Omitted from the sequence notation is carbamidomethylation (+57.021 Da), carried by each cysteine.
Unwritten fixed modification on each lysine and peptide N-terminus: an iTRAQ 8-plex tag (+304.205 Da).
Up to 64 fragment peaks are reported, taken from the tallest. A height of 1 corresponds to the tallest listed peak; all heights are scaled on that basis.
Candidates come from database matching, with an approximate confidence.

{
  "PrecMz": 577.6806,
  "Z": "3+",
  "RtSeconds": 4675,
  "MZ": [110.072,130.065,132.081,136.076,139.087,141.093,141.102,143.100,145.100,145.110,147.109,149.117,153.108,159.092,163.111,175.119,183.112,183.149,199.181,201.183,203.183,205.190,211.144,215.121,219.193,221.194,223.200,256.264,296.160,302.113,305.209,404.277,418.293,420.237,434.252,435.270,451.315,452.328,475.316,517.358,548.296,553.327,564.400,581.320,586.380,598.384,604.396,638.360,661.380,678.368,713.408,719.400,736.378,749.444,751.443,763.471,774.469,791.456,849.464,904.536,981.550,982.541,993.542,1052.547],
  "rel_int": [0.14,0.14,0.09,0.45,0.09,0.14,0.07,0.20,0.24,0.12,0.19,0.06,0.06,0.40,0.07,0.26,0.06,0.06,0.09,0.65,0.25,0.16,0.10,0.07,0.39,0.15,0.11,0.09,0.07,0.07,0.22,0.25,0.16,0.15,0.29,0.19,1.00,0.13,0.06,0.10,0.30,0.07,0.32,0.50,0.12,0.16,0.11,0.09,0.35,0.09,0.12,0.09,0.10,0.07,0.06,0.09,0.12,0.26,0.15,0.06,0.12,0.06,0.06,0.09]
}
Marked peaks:
* 451.315 = y1
* 136.076 = imm. Y
* 159.092 = imm. W
* 564.400 = y2
* 404.277 = b1
* 305.209 = whole tag
* 981.550 = b6
* 586.380 = b3-H2O
* 604.396 = b3
* 517.358 = b2
* 749.444 = b4-H2O
Best match: VLSYVDWIK (high)
Modified residues: only the fixed ones; Molecular formula: C69[13C]14H131N17[15N]2O20; Theoretical neutral mass: 1730.0228 Da; Source protein: Complement C1r subcomponent-like protein (C1RL, Q9NZP8); Residues: 472-480; Organism: Homo sapiens; Observed mass: 1730.020 Da; Residues whose order the peaks leave open: Y4-D6

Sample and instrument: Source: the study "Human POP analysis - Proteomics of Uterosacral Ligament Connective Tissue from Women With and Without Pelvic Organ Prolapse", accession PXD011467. The specimen is from Homo sapiens. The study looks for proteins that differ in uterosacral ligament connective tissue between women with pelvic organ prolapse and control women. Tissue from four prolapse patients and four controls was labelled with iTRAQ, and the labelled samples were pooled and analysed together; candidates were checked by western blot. Conditions of this sample: material: uterosacral ligament connective tissue. Enzymatic digestion was performed using trypsin. Data were collected on Q Exactive.